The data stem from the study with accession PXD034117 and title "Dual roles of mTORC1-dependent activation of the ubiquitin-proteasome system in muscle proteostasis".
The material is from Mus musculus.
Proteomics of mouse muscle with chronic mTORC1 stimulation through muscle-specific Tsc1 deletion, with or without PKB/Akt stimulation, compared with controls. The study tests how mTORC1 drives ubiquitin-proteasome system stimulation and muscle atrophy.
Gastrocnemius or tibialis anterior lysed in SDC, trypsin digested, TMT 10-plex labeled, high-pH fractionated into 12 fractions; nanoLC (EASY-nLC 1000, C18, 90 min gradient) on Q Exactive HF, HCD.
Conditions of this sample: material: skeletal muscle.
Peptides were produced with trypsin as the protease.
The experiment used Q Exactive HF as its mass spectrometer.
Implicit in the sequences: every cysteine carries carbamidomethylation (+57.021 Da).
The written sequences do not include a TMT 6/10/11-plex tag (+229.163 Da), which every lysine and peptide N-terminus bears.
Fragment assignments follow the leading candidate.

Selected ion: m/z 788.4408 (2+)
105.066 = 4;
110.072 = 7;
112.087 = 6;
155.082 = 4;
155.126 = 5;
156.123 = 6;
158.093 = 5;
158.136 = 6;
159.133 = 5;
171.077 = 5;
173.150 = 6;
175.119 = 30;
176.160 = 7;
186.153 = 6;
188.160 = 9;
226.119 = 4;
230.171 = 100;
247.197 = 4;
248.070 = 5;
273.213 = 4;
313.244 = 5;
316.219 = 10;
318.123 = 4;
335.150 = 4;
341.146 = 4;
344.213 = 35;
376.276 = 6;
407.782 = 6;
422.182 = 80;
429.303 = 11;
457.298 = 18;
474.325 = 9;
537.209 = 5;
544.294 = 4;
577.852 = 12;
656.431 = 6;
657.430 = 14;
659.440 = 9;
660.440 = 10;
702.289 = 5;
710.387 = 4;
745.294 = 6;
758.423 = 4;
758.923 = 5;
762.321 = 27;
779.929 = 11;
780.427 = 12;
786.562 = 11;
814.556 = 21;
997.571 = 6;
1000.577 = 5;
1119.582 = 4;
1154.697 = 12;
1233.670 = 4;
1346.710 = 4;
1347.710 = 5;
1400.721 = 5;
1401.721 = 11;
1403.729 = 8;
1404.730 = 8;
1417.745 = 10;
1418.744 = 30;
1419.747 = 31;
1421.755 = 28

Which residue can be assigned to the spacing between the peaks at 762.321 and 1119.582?
That is a gap of 357.261, so it matches lysine (K) with a TMT 6/10/11-plex tag (residue mass 357.258).

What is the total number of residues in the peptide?
Peptide length = 9 residues.

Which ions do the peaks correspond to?
175.119: y1 | 335.150: y2 | 422.182: y3 | 537.209: y4 | 762.321: y6 | 1119.582: y7 | 344.213: b1 | 457.298: b2 | 814.556: b3 | 1154.697: b6 | 577.852: b6^2 | 158.093: y1-NH3 | 318.123: y2-NH3 | 745.294: y6-NH3 | 316.219: a1 | 429.303: a2 | 786.562: a3 | 779.929: p-NH3^2 | 226.119: internal-PQ | 248.070: internal-SC | 341.146: internal-PQD | 112.087: imm R-NH3 | 230.171: whole tag | 780.427: p-NH3^2+i

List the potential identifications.
1) NLKPQDSCR - 99%

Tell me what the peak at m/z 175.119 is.
m/z 175.119 is labelled y1, which refers to the last residue (R), charge 1+.

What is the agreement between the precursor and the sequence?
m/z calculated: 788.4375. Resulting error: +4.2 ppm.

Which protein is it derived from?
Obscurin (Obscn, A2AAJ9), residues 5349 to 5357.